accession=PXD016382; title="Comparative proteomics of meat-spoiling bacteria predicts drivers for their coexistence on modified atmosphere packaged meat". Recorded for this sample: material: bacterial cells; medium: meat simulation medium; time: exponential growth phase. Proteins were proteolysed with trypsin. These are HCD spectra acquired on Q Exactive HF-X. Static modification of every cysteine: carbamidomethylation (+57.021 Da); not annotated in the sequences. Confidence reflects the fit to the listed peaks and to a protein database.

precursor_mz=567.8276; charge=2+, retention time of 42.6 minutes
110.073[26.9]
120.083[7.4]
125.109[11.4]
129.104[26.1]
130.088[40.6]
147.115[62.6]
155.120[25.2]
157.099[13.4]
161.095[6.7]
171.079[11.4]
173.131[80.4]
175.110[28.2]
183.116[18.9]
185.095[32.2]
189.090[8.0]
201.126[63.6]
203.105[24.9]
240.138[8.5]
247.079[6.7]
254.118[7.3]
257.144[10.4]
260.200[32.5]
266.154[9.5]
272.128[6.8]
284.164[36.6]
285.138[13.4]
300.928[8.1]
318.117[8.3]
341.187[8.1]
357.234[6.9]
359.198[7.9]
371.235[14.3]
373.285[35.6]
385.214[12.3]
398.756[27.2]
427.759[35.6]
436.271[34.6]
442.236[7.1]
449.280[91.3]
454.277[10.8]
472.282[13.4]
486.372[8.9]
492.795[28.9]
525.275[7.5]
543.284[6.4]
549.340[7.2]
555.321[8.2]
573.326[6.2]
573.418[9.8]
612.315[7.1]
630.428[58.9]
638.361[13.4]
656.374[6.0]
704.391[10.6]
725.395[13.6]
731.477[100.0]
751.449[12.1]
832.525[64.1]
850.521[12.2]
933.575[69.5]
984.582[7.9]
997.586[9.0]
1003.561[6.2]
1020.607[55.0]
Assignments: 110.073: immonium H, 120.083: immonium F, 129.104: y1-H2O, 130.088: y1-NH3, 147.115: y1, 257.144: a2, 260.200: y2, 285.138: b2, 751.449: y7, 850.521: y8, 997.586: y9
Plausible peptides:
1. HFVTYGLGLK | highly likely
Modified residues: none; Molecular formula: C55H83N13O13; Mass error: +15.2 ppm; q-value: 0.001; From protein: ATP-dependent helicase/deoxyribonuclease subunit B (addB, A0AAW8RCI4); Residues: 840-849; Protein's organism: Carnobacterium divergens; Residues whose order the peaks leave open: T4-G8
Probable co-eluting peptide: LSTTTGSILIK, 2+, precursor 567.35. Ions: 201.126: b2, 373.285: y3, 486.372: y4, 630.428: y6, 731.477: y7, 832.525: y8, 933.575: y9, 1020.607: y10